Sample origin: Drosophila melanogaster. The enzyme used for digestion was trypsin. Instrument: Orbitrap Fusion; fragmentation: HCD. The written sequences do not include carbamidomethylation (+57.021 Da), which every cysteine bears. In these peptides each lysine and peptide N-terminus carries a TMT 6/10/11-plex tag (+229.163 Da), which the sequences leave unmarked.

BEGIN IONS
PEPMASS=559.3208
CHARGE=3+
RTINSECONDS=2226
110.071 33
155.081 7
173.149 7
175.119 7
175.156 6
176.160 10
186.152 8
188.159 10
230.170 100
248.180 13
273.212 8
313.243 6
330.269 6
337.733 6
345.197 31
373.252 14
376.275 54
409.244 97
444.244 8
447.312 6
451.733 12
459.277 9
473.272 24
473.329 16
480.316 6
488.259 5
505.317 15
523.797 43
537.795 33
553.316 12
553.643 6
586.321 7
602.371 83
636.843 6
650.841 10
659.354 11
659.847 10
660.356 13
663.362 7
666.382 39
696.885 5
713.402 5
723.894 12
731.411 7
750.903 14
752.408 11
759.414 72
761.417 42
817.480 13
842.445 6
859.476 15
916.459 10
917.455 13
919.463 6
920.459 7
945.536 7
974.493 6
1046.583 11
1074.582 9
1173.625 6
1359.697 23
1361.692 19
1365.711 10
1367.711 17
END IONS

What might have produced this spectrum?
{"DKDQEPEK": 0.99}

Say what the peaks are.
intact tag 230.170
b(1) 345.197
y(1) 376.275
b(3)^2+ 409.244
b(4)^2+ 473.272
y(2) 505.317
b(5)^2+ 537.795
prec-H2O^3+ 553.316
prec-NH3^3+ 553.643
b(6)^2+ 586.321
y(3) 602.371
b(7)^2+ 650.841
y(7)^2+ 666.382
y(4)-H2O 713.402
y(4) 731.411
b(3) 817.480
y(5)-NH3 842.445
y(5) 859.476
b(4) 945.536
y(6) 974.493
a(5) 1046.583
b(5) 1074.582

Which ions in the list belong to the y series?
y1, y2, y3, y4, y5, y6 and y7.

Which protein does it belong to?
Apoptosis inhibitor 5 homolog (cass, Q9V431), residues 474 to 481.

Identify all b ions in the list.
b1, b3, b4, b5, b6 and b7.